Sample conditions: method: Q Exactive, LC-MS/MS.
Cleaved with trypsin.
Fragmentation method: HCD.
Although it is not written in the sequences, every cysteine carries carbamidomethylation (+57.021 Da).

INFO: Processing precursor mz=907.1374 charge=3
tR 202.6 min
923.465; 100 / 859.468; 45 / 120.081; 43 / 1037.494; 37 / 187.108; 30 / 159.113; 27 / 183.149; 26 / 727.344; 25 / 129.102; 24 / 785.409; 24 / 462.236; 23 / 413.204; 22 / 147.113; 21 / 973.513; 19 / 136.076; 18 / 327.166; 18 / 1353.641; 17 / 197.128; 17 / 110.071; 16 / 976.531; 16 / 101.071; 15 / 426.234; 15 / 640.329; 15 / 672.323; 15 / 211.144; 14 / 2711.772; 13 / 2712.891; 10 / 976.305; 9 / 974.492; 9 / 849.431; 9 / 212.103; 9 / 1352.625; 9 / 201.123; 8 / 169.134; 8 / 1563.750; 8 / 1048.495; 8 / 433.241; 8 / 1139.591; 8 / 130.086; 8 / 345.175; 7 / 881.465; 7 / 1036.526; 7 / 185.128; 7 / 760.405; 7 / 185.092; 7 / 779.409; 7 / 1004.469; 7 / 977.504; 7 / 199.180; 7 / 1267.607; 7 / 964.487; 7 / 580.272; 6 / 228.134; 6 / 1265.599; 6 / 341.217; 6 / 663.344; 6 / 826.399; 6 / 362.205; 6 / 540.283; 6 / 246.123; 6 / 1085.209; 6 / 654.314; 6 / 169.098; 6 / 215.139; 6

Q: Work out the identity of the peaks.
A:
y1: 147.113
y4: 362.205
y5: 433.241
y6: 580.272
y7: 727.344
y8: 826.399
y9: 923.465
y9++: 462.236
y10: 1037.494
y12: 1265.599
y13: 1352.625
b2: 187.108
b4: 345.175
b8: 672.323
b9: 785.409
y1-H2O: 129.102
y1-NH3: 130.086
y2-NH3: 201.123
y7-CH4SO: 663.344
y9-CH4SO: 859.468
b2-H2O: 169.098
b4-H2O: 327.166
b5-H2O: 426.234
b7-H2O: 540.283
b8-H2O: 654.314
b10-NH3: 881.465
b13-H2O: 1139.591
a2: 159.113
int. PV-CO: 169.134
int. PI-CO: 183.149
int. SP: 185.092
int. PV: 197.128
int. PI: 211.144
int. NP: 212.103
int. IT: 215.139
int. NI: 228.134
int. NII: 341.217
int. PISD: 413.204
int. PISDLN: 640.329
F immonium: 120.081

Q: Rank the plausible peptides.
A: SVASVGGNIITASPISDLNPVFM[Oxidation]ASGAK
ID confidence: confident, 99%

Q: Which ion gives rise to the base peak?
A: You are looking at y9 at m/z 923.465, which corresponds to the last 9 residues (PVFMASGAK), charge 1+.